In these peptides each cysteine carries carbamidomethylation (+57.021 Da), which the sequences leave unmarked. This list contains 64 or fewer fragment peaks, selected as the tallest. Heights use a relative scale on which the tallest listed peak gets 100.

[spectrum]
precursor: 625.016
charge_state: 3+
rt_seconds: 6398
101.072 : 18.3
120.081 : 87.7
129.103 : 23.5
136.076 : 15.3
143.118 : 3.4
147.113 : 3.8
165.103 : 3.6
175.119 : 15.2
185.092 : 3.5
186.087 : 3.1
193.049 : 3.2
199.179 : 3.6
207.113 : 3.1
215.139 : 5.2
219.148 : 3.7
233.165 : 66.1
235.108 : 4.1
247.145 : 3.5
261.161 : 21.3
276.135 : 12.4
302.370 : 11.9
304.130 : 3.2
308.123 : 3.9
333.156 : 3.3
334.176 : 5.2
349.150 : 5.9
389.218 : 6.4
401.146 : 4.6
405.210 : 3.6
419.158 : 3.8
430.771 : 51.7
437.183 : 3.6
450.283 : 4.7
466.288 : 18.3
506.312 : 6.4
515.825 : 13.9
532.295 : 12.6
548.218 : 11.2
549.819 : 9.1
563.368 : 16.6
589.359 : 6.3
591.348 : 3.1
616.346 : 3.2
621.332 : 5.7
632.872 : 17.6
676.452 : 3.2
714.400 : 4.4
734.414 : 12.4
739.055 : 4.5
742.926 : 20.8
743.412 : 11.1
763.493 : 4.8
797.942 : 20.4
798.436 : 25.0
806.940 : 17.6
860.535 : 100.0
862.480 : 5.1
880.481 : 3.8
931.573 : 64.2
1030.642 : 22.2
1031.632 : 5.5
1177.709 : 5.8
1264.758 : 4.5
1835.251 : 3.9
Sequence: LFQGYSFVAPSILFKR [99%]
Modifications: none | Molecular formula: C92H137N21O21 | Theoretical neutral mass: 1872.0298 Da | Explained intensity: 77% | Neutral mass: 1872.026 Da | Residues the ladder does not order: P10-S11, F14-K15
Annotated peaks:
101.072	imm. Q
120.081	imm. F
136.076	imm. Y
175.119	y1
185.092	internal PS
186.087	internal QG
207.113	internal SF-CO
219.148	internal FV-CO
233.165	a2
235.108	internal SF
247.145	internal FV
261.161	b2
276.135	internal FQ
308.123	internal GYS
333.156	internal FQG
334.176	internal SFV
349.150	internal QGY
389.218	b3
430.771	y7++
450.283	y3
466.288	y8++
515.825	y9++
563.368	y4
589.359	y10++
632.872	y11++
676.452	y5
714.400	y12++
797.942	y14-H2O++
798.436	y14-NH3++
806.940	y14++
860.535	y7
880.481	y15++
931.573	y8
1030.642	y9
1177.709	y10

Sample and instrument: Species sampled: Homo sapiens. Experimental condition: material: cultured breast cancer cells; fraction: 01. The peptides come from proteins digested with trypsin. Which fragmentation method? HCD.